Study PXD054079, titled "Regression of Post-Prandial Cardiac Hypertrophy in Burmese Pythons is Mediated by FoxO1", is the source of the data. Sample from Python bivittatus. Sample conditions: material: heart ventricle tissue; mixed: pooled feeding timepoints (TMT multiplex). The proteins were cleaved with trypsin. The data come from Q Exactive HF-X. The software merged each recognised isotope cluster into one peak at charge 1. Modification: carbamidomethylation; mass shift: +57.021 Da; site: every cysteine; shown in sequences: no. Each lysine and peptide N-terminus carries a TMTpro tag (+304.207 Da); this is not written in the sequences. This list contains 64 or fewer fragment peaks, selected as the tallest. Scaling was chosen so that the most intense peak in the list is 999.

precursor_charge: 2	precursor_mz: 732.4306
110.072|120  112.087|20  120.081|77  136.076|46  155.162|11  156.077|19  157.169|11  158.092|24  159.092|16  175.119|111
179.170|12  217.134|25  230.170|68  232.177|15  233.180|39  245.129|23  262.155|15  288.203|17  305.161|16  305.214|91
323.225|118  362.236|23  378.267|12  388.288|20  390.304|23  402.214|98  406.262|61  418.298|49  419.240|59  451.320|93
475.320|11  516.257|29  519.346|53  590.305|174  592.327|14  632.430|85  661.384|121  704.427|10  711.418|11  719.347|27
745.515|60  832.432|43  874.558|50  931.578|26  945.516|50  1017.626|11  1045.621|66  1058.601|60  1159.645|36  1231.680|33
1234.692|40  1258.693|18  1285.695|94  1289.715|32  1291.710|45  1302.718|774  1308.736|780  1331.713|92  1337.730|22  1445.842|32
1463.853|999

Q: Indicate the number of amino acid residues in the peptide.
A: Length: 10 residues.

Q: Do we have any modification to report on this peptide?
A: No, none to report.

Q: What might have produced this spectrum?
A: TLLLEGNPFR
Confidence in the match: very high
Runners-up: -

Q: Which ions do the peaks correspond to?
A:
ion	m/z
imm R-NH3	112.087
imm F	120.081
y1-NH3	158.092
y1	175.119
y2-NH3	305.161
tag ion	305.214
a1	378.267
y3-NH3	402.214
b1	406.262
y3	419.240
y4-NH3	516.257
b2	519.346
y5	590.305
b3	632.430
y6	719.347
b4	745.515
y7	832.432
b5	874.558
b6	931.578
y8	945.516
a7	1017.626
b7	1045.621
y9	1058.601
precursor	1463.853